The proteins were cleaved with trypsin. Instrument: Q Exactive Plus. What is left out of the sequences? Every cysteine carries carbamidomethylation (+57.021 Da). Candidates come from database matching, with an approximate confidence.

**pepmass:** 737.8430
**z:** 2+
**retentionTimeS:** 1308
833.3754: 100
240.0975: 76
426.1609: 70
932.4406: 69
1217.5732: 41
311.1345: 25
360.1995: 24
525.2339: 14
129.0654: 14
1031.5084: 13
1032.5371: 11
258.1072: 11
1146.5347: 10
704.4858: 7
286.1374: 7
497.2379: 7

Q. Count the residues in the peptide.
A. It contains 13 residues.

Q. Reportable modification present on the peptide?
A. Nope.

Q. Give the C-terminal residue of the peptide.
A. Arginine, i.e. R.

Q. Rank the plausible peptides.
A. EQADVVSQEEGQR
Probability: 99%

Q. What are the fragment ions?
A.
m/z 240.10: b2-H2O+
m/z 258.11: b2+
m/z 286.14: internal ADV
m/z 311.13: b3-H2O+
m/z 360.20: y3+
m/z 426.16: b4-H2O+
m/z 525.23: b5-H2O+
m/z 833.38: y7+
m/z 932.44: y8+
m/z 1031.51: y9+
m/z 1146.53: y10+
m/z 1217.57: y11+

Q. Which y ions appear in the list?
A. y3, y7, y8, y9, y10 and y11.

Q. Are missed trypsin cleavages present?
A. Missed cleavages: none.